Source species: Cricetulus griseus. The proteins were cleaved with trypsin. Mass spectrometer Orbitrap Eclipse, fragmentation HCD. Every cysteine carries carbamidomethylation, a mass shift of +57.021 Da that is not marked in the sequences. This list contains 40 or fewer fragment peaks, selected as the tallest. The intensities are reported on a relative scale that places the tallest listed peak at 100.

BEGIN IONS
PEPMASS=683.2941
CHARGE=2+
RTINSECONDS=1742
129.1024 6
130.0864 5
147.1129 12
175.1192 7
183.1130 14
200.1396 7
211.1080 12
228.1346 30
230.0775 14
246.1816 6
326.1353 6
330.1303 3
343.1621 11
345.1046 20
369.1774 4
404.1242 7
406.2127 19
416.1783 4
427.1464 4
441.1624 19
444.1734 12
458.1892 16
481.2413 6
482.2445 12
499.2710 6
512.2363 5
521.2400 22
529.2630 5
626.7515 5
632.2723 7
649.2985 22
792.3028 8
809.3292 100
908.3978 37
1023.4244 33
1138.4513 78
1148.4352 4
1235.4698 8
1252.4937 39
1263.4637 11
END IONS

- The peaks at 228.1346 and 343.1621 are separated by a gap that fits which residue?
  They sit 115.0275 apart, and that matches aspartate (D) (residue mass 115.0269).

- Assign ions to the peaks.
  147.1129 is y1+ +K | 246.1816 is y2+ +V | 406.2127 is y3+ +C | 521.2400 is y4+ +D | 649.2985 is y5+ +Q | 809.3292 is y6+ +C | 908.3978 is y7+ +V | 1023.4244 is y8+ +D | 1138.4513 is y9+ +D | 1252.4937 is y10+ +N | 626.7515 is y10++ | 228.1346 is b2+ +IN | 343.1621 is b3+ +D | 458.1892 is b4+ +D | 129.1024 is y1-H2O+ | 130.0864 is y1-NH3+ | 632.2723 is y5-NH3+ | 792.3028 is y6-NH3+ | 1235.4698 is y10-NH3+ | 211.1080 is b2-NH3+ | 326.1353 is b3-NH3+ | 441.1624 is b4-NH3+ | 200.1396 is a2+ | 230.0775 is internal-ND | 330.1303 is internal-DDV | 345.1046 is internal-NDD | 404.1242 is internal-CQD | 444.1734 is internal-NDDV

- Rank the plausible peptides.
  INDDVCQDCVK
Assignment confidence: firm, 99%
Next best: none

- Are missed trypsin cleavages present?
  No.

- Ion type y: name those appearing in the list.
  y1, y2, y3, y4, y5, y6, y7, y8, y9 and y10.

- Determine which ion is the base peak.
  What appears at m/z 809.3292 is y6+, namely the last 6 residues (CQDCVK), charge 1+.